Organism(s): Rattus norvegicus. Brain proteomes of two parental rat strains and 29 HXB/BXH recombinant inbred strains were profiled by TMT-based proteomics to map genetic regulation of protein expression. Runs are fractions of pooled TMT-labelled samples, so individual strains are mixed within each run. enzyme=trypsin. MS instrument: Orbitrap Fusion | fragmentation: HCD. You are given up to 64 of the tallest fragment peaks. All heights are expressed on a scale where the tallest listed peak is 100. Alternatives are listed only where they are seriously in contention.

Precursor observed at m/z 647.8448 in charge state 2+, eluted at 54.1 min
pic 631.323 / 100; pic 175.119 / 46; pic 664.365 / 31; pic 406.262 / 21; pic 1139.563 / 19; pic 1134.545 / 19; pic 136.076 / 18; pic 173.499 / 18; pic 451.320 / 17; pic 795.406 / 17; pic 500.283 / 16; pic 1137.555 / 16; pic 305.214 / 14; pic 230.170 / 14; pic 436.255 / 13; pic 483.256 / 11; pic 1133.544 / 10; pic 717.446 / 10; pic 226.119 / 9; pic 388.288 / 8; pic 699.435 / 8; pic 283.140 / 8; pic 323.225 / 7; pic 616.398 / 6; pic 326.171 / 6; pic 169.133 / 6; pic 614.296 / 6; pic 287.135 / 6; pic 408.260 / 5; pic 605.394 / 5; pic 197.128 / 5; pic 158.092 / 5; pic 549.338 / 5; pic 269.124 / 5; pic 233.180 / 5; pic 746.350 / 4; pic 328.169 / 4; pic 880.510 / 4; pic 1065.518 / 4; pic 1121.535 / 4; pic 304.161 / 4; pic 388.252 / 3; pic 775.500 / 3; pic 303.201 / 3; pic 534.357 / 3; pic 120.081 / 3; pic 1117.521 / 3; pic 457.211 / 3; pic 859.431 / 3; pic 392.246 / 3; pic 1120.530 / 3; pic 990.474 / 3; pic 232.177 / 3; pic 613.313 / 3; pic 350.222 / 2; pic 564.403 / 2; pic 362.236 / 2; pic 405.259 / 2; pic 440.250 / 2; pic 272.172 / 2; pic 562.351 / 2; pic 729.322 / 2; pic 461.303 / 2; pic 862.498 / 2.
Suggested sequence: [TMTpro]-MIDMPVER [99%]
Mods: a TMTpro tag on the N-terminus; Formula: C49[13C]7H96N12[15N]2O16S2; Monoisotopic mass: 1293.6746 Da; Precursor error: +0.4 ppm; Intensity explained: 53%; Bonds covered: 6 of 7; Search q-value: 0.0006; Neutral mass: 1293.675 Da; Residues whose order the peaks leave open: P5-V6
Ions assigned:
| m/z | ion |
|---|---|
| 631.323 | y5 |
| 175.119 | y1 |
| 664.365 | b3 |
| 795.406 | b4 |
| 500.283 | y4 |
| 305.214 | cleaved tag |
| 436.255 | b1 |
| 483.256 | y4-NH3 |
| 326.171 | internal PVE |
| 169.133 | internal PV-CO |
| 614.296 | y5-NH3 |
| 287.135 | y2-NH3 |
| 408.260 | a1 |
| 197.128 | internal PV |
| 158.092 | y1-NH3 |
| 549.338 | b2 |
| 746.350 | y6 |
| 328.169 | internal MPV |
| 304.161 | y2 |
| 457.211 | internal IDMP |
| 859.431 | y7 |
| 613.313 | y5-H2O |
| 729.322 | y6-NH3 |